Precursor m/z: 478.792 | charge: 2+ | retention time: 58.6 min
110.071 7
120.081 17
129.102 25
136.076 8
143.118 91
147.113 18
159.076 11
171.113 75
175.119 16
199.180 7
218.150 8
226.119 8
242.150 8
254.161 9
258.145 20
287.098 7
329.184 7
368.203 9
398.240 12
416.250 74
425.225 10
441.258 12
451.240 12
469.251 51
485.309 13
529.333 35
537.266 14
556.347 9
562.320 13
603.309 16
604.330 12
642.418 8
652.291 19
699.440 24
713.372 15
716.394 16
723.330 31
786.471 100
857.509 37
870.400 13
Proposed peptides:
  VASGILPTAK (prob. 99%)
Modified residues: none | Formula: C43H77N11O13 | Bonds covered: 8 of 9 | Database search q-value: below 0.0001 | Precursor neutral mass: 955.569 Da | Order taken from the database: P7-T8
Assignments:
786.471	y8
143.118	a2
171.113	b2
416.250	y4
857.509	y9
529.333	y5
129.102	y1-H2O
699.440	y7
258.145	b3
147.113	y1
398.240	y4-H2O
159.076	internal AS
642.418	y6
218.150	y2
329.184	internal ASGI
Another precursor seems to contribute: RPNTPFADFNEK/3 at m/z 479.24, with b2 254.161, b3 368.203, b4 469.251, y4 537.266, y5 652.291, b6 713.372, y6 723.330, y7 870.400

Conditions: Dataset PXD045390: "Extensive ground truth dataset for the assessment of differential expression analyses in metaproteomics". Protease: trypsin. These are HCD spectra acquired on Orbitrap Exploris 480.